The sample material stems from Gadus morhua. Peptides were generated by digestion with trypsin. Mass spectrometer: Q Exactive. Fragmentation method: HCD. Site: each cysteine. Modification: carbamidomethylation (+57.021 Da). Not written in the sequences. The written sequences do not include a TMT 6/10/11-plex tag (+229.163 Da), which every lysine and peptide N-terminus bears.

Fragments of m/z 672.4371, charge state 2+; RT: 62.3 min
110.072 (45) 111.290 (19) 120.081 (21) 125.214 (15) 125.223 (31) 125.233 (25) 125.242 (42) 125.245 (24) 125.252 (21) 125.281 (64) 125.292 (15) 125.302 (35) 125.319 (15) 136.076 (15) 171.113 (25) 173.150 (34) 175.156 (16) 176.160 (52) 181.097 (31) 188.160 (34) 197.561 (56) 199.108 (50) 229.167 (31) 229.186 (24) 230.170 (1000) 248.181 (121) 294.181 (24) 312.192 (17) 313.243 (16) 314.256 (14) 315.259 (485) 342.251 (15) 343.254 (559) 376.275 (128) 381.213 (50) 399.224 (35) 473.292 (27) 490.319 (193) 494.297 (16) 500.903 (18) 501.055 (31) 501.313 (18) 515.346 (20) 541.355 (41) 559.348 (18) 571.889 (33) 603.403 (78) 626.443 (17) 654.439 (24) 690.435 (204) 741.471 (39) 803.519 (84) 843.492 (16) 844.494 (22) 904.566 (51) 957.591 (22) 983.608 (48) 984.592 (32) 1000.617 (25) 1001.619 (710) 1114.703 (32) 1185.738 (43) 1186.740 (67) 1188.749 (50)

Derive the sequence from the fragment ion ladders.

With m/z 672.4371 and charge 2+, the precursor has a neutral mass of 1342.860 Da.

From the C-terminus, the y series, with water plus one proton (19.018) as its origin:
y1 376.275: +357.257 = K(+229.16)
y2 490.319: +114.044 = N
y3 603.403: +113.084 = L/I
y4 690.435: +87.032 = S
y5 803.519: +113.084 = L/I
y6 904.566: +101.047 = T
y7 1001.619: +97.053 = P
Last y -> MH+ (whole peptide): 342.25 = L/I with the terminal +229.16

b-ion ladder, read starting at the N-terminus, from a single proton (1.007):
b1 343.254: +342.247 = L/I with the terminal +229.16
b3 541.355: +198.101 = a gap that fits P + T (order open)
b4 654.439: +113.084 = L/I
b5 741.471: +87.032 = S
How far from the last b ion to MH+ minus water? 584.39 = residues left unassigned

Record: peptide IPTISINK, matched; mass 1342.859 Da, calculated. Note that the steps do not separate L from I.

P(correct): 99%
Labelled peaks:
m/z 171.113: internal PT-CO
m/z 181.097: internal PT-H2O
m/z 199.108: internal PT
m/z 230.170: cleaved tag
m/z 294.181: internal PTI-H2O
m/z 312.192: internal PTI
m/z 315.259: a1
m/z 343.254: b1
m/z 376.275: y1
m/z 399.224: internal PTIS
m/z 473.292: y2-NH3
m/z 490.319: y2
m/z 501.313: y7++
m/z 541.355: b3
m/z 603.403: y3
m/z 626.443: a4
m/z 654.439: b4
m/z 690.435: y4
m/z 741.471: b5
m/z 803.519: y5
m/z 904.566: y6
m/z 983.608: y7-H2O
m/z 984.592: y7-NH3
m/z 1001.619: y7